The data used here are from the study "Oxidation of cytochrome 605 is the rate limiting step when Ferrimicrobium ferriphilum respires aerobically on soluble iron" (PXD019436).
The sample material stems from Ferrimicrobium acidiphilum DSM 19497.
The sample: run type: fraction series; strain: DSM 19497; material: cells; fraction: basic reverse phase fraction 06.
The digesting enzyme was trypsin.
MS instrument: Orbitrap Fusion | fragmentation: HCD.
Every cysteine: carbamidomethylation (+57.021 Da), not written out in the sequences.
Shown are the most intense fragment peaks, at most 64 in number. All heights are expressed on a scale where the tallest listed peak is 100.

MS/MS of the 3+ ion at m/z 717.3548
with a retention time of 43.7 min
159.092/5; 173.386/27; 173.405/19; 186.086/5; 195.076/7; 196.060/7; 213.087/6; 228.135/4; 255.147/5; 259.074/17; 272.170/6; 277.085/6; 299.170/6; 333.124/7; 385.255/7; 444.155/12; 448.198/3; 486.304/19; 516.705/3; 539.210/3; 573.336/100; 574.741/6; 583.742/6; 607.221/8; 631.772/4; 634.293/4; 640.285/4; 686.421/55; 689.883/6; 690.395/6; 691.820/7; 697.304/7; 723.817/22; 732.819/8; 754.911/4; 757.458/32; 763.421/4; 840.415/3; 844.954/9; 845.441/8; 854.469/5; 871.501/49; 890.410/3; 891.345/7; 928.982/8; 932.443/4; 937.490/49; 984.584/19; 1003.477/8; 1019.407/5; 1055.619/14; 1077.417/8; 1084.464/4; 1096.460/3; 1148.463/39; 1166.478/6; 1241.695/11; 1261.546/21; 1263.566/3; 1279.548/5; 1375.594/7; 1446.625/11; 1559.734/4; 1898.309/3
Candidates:
* EM(+15.99)GQYFHWALNALSTLPR | 99%
Modifications: oxidation on M2
Molecular formula: C98H144N26O27S
Monoisotopic mass: 2149.0415 Da
Share of listed intensity explained: 84%
Protein's organism: Ferrimicrobium acidiphilum
Precursor neutral mass: 2149.043 Da
Matched peaks:
y5 573.34
y6 686.42
y16++ 937.49
y8 871.50
b9-H2O 1148.46
y7 757.46
b12-H2O++ 723.82
b10-H2O 1261.55
y4 486.30
y9 984.58
b2-H2O 259.07
y10 1055.62
b4-H2O 444.16
b12-H2O 1446.63
y11 1241.70
y14++ 844.95
b5-H2O 607.22
b12++ 732.82
y16-NH3++ 928.98
b8-H2O 1077.42
int. M(+15.99)GQ 333.12
b11++ 697.30
b11-H2O 1375.59
y3 385.26
b7-H2O 891.35
y2 272.17
b9-H2O++ 574.74
y12++ 689.88
b9++ 583.74
b2 277.09
int. ALN 299.17
b9 1166.48
b2-CH4SO 213.09
immonium W 159.09
y8-NH3 854.47
y2-NH3 255.15
int. GQ 186.09
b10 1279.55
int. LN 228.14
y13-NH3++ 754.91
y13++ 763.42
b13-H2O 1559.73
b10++ 640.29
b10-NH3++ 631.77
int. YFH 448.20
b8-H2O++ 539.21